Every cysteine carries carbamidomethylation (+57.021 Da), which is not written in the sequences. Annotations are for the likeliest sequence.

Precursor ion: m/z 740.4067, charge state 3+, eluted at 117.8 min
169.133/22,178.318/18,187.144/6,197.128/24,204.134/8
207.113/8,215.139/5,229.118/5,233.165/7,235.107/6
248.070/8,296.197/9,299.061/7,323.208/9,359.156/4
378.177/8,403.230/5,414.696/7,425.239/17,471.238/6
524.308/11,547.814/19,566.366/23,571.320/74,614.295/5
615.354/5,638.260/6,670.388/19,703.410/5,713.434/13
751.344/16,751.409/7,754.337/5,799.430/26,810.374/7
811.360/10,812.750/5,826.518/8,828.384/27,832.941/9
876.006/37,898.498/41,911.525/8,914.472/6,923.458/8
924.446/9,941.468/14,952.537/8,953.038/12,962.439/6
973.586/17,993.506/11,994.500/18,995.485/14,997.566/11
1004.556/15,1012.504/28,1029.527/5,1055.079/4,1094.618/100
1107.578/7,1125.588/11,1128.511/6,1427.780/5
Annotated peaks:
| m/z | ion |
|---|---|
| 403.230 | y4 |
| 571.320 | y6 |
| 670.388 | y7 |
| 799.430 | y8 |
| 898.498 | y9 |
| 997.566 | y10 |
| 1094.618 | y11 |
| 547.814 | y11(2+) |
| 828.384 | b9 |
| 941.468 | b10 |
| 1012.504 | b11 |
| 1125.588 | b12 |
| 323.208 | b3-18 |
| 754.337 | b8-17 |
| 810.374 | b9-18 |
| 811.360 | b9-17 |
| 923.458 | b10-18 |
| 924.446 | b10-17 |
| 994.500 | b11-18 |
| 995.485 | b11-17 |
| 1107.578 | b12-18 |
| 169.133 | int(PV-28) |
| 197.128 | int(PV) |
| 229.118 | int(VE) |
| 296.197 | int(PVV) |
| 359.156 | int(VGSD) |
| 425.239 | int(PVVE) |
| 524.308 | int(PVVEV) |
Best candidate: QLVGSDNGGLAIPVVEVPAGQAK
Match probability: 90%
Mods: none
Elemental formula: C97H163N27O32
Calculated mass: 2218.1957 Da
Precursor mass error: +1.1 ppm
Share of listed intensity explained: 62%
Backbone bonds with an ion: 10 of 22
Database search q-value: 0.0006

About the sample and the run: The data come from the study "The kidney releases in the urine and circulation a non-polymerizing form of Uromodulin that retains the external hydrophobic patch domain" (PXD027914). Sample conditions: organism: Homo sapiens; method: Orbitrap Fusion Lumos, trypsin digest, EThcD. The protease used was trypsin. Ion dissociation was performed by HCD.